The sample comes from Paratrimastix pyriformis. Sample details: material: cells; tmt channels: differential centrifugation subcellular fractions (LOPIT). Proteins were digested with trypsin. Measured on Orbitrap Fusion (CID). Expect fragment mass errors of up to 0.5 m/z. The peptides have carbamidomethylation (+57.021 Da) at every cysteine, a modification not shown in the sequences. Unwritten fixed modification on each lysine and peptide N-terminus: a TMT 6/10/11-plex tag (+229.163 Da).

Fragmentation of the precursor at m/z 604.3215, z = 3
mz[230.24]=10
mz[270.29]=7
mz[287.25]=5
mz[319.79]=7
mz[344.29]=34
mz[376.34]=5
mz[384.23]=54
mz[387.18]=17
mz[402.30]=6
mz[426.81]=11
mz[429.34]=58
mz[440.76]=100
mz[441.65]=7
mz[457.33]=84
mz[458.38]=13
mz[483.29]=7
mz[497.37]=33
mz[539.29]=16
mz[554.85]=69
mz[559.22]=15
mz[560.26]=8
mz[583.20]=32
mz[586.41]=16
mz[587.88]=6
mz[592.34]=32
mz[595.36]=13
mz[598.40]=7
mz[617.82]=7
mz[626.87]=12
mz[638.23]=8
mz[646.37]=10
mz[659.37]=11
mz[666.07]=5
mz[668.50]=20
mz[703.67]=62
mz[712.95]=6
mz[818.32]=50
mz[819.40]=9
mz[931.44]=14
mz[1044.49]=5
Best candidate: TAHVELLDGSTAPDR
Confidence: secure, 99%
Could also be: -
Modified residues: only the fixed ones
Chemical formula: C74[13C]4H128N21[15N]O27
Error: +0.2 ppm
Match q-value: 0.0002
Protein: von Willebrand factor type A domain protein (PAPYR_825, A0ABQ8UZ18)
Protein positions: 205-219
Species: Paratrimastix pyriformis
Neutral mass: 1809.943 Da
Residues the ladder does not order: T1-A2, T11-A12, P13-R15
Fragment matches:
m/z 270.29: b3^2
m/z 319.79: b4^2
m/z 384.23: b5^2 or b2-H2O
m/z 387.18: y3
m/z 402.30: b2
m/z 440.76: b6^2
m/z 457.33: y9-H2O^2
m/z 497.37: b7^2
m/z 539.29: b3
m/z 554.85: b8^2
m/z 559.22: y5
m/z 583.20: b9^2
m/z 598.40: precursor-H2O^3
m/z 617.82: b10-H2O^2
m/z 626.87: b10^2
m/z 638.23: b4
m/z 646.37: y6
m/z 668.50: b11-H2O^2
m/z 712.95: b12^2
m/z 818.32: y8
m/z 819.40: y8 iso1
m/z 931.44: y9
m/z 1044.49: y10